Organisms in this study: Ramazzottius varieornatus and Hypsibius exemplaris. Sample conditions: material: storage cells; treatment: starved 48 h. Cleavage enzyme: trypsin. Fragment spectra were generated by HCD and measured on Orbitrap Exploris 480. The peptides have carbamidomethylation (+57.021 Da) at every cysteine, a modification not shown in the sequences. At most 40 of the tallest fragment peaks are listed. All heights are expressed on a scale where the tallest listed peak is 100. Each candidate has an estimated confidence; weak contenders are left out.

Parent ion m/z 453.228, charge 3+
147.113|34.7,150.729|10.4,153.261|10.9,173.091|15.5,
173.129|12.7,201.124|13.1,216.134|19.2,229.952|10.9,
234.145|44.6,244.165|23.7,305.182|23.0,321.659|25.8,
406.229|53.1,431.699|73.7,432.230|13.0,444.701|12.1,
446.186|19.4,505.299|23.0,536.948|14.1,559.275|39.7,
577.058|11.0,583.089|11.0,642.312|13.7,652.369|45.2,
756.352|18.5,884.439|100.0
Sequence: SKDDIM[Oxidation]FVTASK
Confidence: 0.99
Monoisotopic mass: 1356.6595 Da; Intensity explained: 52%; Bonds covered: 9 of 11; Organism: Ramazzottius varieornatus; Precursor neutral mass: 1356.662 Da
Assignments: 406.229: y4 | 652.369: y6 | 234.145: y2 | 559.275: b5 | 147.113: y1 | 505.299: y5 | 305.182: y3 | 446.186: b4 | 216.134: b2 | 173.091: int(TA) | 642.312: b6-CH4SO | 201.124: int(VT) | 173.129: int(VT-CO)